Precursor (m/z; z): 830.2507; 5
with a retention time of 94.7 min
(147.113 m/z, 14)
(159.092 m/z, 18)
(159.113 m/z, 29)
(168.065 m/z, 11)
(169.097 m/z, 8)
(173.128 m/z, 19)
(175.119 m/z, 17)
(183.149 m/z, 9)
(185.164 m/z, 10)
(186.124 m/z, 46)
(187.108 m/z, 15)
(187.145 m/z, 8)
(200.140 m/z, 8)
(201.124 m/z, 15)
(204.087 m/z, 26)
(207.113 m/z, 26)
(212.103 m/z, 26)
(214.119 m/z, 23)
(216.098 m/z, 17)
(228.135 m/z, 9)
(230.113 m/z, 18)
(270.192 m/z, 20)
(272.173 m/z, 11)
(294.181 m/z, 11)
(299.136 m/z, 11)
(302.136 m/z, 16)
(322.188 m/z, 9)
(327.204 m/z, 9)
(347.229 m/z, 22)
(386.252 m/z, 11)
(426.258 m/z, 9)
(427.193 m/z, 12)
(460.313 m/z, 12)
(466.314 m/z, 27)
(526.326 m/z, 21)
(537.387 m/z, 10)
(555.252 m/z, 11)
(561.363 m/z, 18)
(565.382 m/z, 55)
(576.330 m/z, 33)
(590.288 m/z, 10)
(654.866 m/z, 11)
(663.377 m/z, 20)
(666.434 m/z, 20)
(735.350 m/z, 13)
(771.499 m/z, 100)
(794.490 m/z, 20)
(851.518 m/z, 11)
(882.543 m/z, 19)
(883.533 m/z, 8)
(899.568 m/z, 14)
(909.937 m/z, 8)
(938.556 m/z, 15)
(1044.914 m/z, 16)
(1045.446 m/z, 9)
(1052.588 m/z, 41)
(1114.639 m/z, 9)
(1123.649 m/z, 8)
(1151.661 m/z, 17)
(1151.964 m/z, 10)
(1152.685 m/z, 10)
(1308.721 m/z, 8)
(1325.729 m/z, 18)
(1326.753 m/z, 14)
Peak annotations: {"y1": 147.113, "internal-VT-CO": 173.128, "b3-H2O^2+": 175.119, "internal-NV-CO": 186.124, "internal-AK": 200.140, "internal-VT": 201.124, "internal-PN": 212.103, "internal-NV": 214.119, "internal-QS": 216.098, "internal-VQ": 228.135, "internal-TQ": 230.113, "b2": 270.192, "internal-PNS": 299.136, "y3": 347.229, "y7^2+": 386.252, "b8^2+": 426.258, "internal-NTPN": 427.193, "y4": 460.313, "b4": 466.314, "internal-PLTIT": 526.326, "a5": 537.387, "internal-PNSQQ": 555.252, "y5": 561.363, "b5": 565.382, "b11^2+": 576.330, "y12-NH3^2+": 654.866, "y12^2+": 663.377, "b6": 666.434, "y7": 771.499, "b7": 794.490, "b8": 851.518, "y8-NH3": 882.543, "y8": 899.568, "b9": 938.556, "b10": 1052.588, "y10": 1114.639, "b11": 1151.661, "y12-NH3": 1308.721, "y12": 1325.729}
Best hit: RIPVVTQGSNVQSLTQDDGVAKLSINTPNSQQPLTITVK [90%]
Modifications: none
Chemical formula: C178H304N52O61
Calculated monoisotopic mass: 4146.2284 Da
Error: -2.7 ppm
Share of listed intensity explained: 71%
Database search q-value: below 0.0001
Species: Equus caballus
Residues the ladder does not order: R1-I2, P3-V4, Q12-T27, P28-N29, S30-Q31, P33-L34, T37-V38

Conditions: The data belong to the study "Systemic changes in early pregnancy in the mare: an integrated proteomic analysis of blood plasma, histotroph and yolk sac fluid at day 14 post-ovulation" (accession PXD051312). Material from Equus caballus was analysed. Proteins were cut into peptides with trypsin. Note that fragmentation was by HCD.